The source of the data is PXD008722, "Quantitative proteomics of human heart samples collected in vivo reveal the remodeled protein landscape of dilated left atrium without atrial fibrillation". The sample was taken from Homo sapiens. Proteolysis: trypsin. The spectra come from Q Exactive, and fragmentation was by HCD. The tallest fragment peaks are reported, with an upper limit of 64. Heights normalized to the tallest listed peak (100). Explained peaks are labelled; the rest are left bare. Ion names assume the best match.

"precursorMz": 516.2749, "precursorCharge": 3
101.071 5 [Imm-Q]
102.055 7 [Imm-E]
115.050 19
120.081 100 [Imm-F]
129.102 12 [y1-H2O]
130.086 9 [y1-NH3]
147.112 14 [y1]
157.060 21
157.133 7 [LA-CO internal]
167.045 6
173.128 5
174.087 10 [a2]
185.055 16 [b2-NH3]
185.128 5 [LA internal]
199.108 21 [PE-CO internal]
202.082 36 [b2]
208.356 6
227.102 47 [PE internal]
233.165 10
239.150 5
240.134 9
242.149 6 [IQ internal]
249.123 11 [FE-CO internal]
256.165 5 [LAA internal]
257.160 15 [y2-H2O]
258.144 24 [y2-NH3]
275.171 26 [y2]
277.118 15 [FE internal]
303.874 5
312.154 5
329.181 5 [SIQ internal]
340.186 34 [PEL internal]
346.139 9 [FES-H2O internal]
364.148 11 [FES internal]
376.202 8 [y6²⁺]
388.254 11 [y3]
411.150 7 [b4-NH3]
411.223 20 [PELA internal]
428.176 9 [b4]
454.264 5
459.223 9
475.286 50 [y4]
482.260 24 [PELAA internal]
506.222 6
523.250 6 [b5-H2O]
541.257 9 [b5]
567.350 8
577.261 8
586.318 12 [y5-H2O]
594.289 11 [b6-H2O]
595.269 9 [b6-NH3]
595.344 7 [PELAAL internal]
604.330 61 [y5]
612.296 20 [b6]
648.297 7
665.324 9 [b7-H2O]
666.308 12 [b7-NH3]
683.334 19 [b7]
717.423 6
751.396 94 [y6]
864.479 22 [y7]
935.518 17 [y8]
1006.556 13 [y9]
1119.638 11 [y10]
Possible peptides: {"SNPELAALFESIQK": "uncertain, 50%", "SNPELAAIFESIQK": "uncertain, 50%"}
I/L variants: identical fragment masses.
Neutral mass: 1545.803 Da